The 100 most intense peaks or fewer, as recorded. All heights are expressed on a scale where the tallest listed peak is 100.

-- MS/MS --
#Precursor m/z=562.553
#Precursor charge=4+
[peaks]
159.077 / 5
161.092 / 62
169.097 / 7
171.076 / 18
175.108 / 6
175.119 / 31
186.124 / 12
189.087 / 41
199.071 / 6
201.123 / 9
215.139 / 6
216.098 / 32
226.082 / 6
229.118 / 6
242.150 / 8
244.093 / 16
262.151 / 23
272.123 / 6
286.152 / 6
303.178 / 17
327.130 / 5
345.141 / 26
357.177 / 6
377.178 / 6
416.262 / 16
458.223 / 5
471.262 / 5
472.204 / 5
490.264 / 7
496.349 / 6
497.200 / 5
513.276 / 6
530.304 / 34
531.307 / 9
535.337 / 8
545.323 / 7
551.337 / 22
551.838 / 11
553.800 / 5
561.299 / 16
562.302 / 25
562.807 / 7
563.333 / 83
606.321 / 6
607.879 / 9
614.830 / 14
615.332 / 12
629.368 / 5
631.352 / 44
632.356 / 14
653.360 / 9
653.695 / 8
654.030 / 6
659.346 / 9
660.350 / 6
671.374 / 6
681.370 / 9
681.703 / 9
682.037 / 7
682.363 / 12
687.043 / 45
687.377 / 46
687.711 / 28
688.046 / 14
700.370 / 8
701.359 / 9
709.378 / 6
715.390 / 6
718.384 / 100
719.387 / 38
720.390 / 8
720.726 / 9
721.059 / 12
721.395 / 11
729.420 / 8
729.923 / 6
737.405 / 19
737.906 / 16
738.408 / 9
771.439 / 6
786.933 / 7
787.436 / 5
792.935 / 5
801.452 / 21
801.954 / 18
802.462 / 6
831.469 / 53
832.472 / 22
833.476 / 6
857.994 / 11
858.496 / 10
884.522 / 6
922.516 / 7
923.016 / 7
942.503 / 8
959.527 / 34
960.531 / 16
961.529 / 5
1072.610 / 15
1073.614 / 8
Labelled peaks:
a2: 161.092
b2-H2O: 171.076
y1: 175.119
b2: 189.087
IS internal: 201.123
TN internal: 216.098
NE-H2O internal: 226.082
LQ internal: 242.150
NE internal: 244.093
b3-H2O: 272.123
y2-NH3: 286.152
y2: 303.178
TNE-H2O internal: 327.130
TNE internal: 345.141
NEL internal: 357.177
y3: 416.262
TNEL internal: 458.223
y8-H2O++: 471.262
y4-NH3: 513.276
y4: 530.304
y4 iso1: 531.307
y10++: 629.368
y5: 631.352
y5 iso1: 632.356
y16+++: 653.360
y16+++ iso1: 653.695
y16+++ iso2: 654.030
y17+++: 687.043
y17+++ iso1: 687.377
y17+++ iso2: 687.711
y17+++ iso3: 688.046
y6-H2O: 700.370
y6-NH3: 701.359
y6: 718.384
y6 iso1: 719.387
y6 iso2: 720.390
y12++: 737.405
y12++ iso1: 737.906
y12++ iso2: 738.408
y13-NH3++: 792.935
y13++: 801.452
y13++ iso1: 801.954
y13++ iso2: 802.462
y7: 831.469
y7 iso1: 832.472
y7 iso2: 833.476
y14++: 857.994
y14++ iso1: 858.496
y15++: 922.516
y15++ iso1: 923.016
y8-NH3: 942.503
y8: 959.527
y8 iso1: 960.531
y8 iso2: 961.529
y9: 1072.610
y9 iso1: 1073.614
Putative peptide: STTNELKSEK[Carbamidomethyl]LQISTNLQR
Certainty: 0.85
Next best: none found
Molecular formula: C93H163N29O35; Calculated monoisotopic mass: 2246.1866 Da; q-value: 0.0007; Protein's organism: Homo sapiens; Neutral mass: 2246.183 Da; Order taken from the database: S1-T2, S8-E9

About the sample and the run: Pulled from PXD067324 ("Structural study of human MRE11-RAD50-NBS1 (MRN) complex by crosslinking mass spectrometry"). The sample under study is from Homo sapiens. Experimental condition: material: purified recombinant MRN complex with ATM and DNA; strain: Expi293F (expression host); treatment: BS3 crosslinking with 80 bp dsDNA, ATP and ATM; extract: in-gel trypsin digest. The enzyme used for digestion was trypsin. The instrument in this experiment was Orbitrap Exploris 480. Fragments with a clear isotope pattern were recalculated as singly charged ions.